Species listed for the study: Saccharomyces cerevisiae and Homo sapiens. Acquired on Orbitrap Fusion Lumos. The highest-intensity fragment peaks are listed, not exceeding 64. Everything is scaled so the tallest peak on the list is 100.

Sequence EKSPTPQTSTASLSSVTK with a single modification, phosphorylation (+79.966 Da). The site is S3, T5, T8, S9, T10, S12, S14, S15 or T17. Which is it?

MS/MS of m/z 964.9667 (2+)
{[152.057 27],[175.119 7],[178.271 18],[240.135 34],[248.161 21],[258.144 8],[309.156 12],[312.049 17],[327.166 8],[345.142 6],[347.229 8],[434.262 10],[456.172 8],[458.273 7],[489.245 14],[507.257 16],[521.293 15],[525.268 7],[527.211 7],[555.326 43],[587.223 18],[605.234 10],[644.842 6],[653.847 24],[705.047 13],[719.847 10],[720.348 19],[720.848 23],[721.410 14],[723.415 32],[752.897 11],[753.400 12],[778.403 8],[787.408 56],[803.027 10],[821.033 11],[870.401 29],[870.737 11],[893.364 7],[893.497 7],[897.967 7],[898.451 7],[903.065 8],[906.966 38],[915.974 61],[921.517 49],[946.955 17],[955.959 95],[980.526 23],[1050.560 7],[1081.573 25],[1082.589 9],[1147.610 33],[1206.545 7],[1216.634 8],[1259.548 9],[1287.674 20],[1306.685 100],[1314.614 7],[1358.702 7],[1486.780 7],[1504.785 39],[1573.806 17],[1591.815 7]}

There is a fit between y15²⁺ at 752.897 and y15 at 1504.785 and S3, and none between y15²⁺ at 752.897 and y15 at 1504.785 and T5. Ion evidence (y11 at 1081.573, y13 at 1306.685 and y15 at 1504.785) fits S3, not T8. y11 at 1081.573, y13 at 1306.685 and y15 at 1504.785 will fit S3 but will not fit S9. The modified residue is S3: EKS[Phospho]PTPQTSTASLSSVTK.

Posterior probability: 99%
Peak annotations: 240.135 b2-H2O | 248.161 y2 | 258.144 b2 | 327.166 b3-H3PO4 | 347.229 y3 | 434.262 y4 | 521.293 y5 | 525.268 b5-H3PO4 | 605.234 b5-H2O | 644.842 y13-H2O²⁺ | 653.847 y13²⁺ | 721.410 y7 | 752.897 y15²⁺ | 753.400 y15²⁺ 13C | 787.408 y16-H3PO4²⁺ | 893.497 y9 | 915.974 parent-H3PO4²⁺ | 955.959 parent-H2O²⁺ | 980.526 y10 | 1081.573 y11 | 1082.589 y11 13C | 1306.685 y13 | 1486.780 y15-H2O | 1504.785 y15 | 1573.806 y16-H3PO4